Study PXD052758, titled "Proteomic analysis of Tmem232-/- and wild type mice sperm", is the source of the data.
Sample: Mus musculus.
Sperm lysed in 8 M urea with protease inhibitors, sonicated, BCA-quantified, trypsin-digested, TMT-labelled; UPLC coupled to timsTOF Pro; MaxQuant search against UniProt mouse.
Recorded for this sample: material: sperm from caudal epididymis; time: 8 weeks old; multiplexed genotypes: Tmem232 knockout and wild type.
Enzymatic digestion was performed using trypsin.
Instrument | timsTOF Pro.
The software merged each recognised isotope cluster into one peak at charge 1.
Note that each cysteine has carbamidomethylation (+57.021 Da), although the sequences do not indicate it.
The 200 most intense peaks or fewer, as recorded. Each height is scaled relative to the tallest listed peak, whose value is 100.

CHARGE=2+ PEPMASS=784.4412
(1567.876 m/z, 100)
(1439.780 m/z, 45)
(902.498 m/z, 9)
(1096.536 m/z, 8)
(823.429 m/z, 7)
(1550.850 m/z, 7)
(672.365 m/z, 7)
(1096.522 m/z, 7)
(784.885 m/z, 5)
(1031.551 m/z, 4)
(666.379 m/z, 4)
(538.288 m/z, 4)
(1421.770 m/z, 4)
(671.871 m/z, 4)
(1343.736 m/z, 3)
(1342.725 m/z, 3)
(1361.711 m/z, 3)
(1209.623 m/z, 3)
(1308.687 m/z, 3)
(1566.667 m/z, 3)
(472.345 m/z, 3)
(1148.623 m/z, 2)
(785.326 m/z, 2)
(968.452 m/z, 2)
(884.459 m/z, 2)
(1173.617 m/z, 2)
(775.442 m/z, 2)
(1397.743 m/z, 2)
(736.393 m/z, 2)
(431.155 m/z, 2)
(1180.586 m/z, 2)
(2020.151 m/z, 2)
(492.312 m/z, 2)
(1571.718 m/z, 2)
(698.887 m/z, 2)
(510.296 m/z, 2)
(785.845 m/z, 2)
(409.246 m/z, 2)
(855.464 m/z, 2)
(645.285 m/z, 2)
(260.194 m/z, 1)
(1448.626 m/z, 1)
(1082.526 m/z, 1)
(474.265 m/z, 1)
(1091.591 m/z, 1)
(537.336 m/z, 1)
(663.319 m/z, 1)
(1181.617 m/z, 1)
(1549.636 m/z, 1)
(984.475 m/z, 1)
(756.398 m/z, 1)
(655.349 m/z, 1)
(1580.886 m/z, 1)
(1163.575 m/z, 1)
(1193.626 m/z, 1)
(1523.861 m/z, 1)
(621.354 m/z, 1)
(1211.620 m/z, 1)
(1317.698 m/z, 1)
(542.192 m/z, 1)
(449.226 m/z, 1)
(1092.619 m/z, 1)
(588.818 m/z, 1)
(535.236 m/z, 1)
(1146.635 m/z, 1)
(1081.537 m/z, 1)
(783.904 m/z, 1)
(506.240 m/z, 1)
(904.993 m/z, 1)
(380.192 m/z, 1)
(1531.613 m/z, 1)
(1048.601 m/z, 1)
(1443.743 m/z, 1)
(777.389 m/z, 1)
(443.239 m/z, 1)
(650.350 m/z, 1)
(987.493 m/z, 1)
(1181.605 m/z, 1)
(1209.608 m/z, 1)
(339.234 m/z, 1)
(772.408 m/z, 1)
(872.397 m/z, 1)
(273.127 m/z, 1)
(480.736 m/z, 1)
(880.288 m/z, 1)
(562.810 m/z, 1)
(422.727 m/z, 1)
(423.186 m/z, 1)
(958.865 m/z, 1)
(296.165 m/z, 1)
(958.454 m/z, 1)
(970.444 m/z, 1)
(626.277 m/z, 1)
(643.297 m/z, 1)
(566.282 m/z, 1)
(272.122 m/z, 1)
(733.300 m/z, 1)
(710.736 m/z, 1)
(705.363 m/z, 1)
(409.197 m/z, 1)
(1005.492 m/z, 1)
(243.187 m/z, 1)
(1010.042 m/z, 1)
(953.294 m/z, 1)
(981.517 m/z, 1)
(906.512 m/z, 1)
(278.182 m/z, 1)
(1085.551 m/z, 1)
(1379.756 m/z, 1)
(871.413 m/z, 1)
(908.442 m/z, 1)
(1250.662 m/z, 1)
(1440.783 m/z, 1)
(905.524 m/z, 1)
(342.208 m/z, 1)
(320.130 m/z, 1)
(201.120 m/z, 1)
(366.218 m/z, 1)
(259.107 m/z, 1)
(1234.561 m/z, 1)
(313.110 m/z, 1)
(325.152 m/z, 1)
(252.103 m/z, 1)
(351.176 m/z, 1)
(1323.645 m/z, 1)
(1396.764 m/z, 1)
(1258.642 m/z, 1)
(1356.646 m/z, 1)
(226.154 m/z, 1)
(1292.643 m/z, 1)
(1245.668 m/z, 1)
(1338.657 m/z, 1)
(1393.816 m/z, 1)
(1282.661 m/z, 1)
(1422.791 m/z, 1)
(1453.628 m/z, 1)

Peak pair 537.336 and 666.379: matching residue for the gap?
The separation is 129.043, consistent with glutamate (E) at residue mass 129.043.

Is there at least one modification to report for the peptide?
No modifications to list.

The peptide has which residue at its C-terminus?
Lysine, K.

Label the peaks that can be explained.
260.194 y2 +LK | 472.345 y4 +IV | 902.498 y8 | 1031.551 y9 +E | 1245.668 y11 +TL | 1342.725 y12 +P | 671.871 y12++ | 1439.780 y13 +P | 226.154 b2 +KP | 537.336 b5 +PTL | 666.379 b6 +E | 981.517 b9 +PSM | 1096.536 b10 +D | 1209.623 b11 +I | 1308.687 b12 +V | 1421.770 b13 +L | 443.239 y8-NH3++ | 1181.617 a11 | 775.442 precursor-H2O++ | 1567.876 precursor | 409.246 PPTL internal | 538.288 PPTLE internal | 1343.736 y12 M+1 | 1440.783 y13 M+1

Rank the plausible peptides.
* KPPTLEPSMDIVLK - secure

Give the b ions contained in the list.
b2, b5, b6, b9, b10, b11, b12 and b13.

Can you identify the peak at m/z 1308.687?
m/z 1308.687 is labelled b12, which refers to the first 12 residues (KPPTLEPSMDIV), charge 1+.